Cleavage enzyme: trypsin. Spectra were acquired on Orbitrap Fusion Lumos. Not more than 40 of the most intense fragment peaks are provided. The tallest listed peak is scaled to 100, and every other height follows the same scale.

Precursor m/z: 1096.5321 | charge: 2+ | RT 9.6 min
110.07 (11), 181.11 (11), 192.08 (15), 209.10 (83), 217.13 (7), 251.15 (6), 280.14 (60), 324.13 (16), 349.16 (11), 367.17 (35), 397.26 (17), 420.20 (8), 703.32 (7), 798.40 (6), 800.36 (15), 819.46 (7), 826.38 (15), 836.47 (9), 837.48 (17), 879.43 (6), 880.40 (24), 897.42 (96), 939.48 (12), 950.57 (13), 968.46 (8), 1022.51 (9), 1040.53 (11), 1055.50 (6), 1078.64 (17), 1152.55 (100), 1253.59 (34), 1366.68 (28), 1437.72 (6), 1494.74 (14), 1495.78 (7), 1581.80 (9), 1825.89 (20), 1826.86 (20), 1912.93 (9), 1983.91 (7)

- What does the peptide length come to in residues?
  Residue count: 22.

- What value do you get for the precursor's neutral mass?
  The calculation (m/z − 1.00728) × 2 returns 2191.050 Da.

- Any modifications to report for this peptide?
  None to report.

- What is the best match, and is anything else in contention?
  - AHASPFSGALTPSAPPGPEMNR	0.99

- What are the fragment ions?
  420.20 is y3; 703.32 is y6; 800.36 is y7; 897.42 is y8; 968.46 is y9; 1055.50 is y10; 1152.55 is y11; 1253.59 is y12; 1366.68 is y13; 1437.72 is y14; 1494.74 is y15; 1825.89 is y18; 1912.93 is y19; 209.10 is b2; 280.14 is b3; 367.17 is b4; 826.38 is b9; 939.48 is b10; 1040.53 is b11; 879.43 is y8-H2O; 880.40 is y8-NH3; 349.16 is b4-H2O; 1022.51 is b11-H2O; 181.11 is a2; 110.07 is immonium H

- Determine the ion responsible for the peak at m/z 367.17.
  That peak, m/z 367.17, is b4: the first 4 residues (AHAS), charge 1+.

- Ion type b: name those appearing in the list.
  b2, b3, b4, b9, b10 and b11.